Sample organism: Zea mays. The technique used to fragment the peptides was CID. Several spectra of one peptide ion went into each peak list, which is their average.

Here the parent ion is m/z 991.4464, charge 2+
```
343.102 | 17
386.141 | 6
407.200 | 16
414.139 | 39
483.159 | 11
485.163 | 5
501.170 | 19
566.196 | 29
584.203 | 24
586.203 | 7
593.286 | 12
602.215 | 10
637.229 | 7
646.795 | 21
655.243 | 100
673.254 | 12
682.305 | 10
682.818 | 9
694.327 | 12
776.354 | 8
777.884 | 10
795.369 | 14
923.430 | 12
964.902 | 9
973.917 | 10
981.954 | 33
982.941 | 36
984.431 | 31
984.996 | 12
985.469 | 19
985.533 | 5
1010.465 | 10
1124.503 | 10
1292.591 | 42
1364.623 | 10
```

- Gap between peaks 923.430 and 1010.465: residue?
  The interval measures 87.035 and matches serine (S), residue mass 87.032.

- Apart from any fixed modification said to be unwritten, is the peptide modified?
  Yes, this peptide carries carbamidomethylation on C2.

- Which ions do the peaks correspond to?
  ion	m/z
b3-NH3	343.102
y3	407.200
b4-NH3	414.139
b5-NH3	501.170
y4	593.286
b6-NH3	602.215
y11^2+	646.795
b7-NH3	673.254
y12^2+	682.305
y12^2+ isotope	682.818
y5	694.327
y14^2+	776.354
y6	795.369
y7	923.430
precursor-NH3^2+	982.941
y8	1010.465
y9	1124.503
y11	1292.591

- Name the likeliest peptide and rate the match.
  QC(+57.02)AASTAPANSQTTWTMR, 0.99

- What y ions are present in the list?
  y3, y4, y5, y6, y7, y8, y9, y11, y12 and y14.

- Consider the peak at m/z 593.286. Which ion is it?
  m/z 593.286: y4, the last 4 residues (WTMR), charge 1+.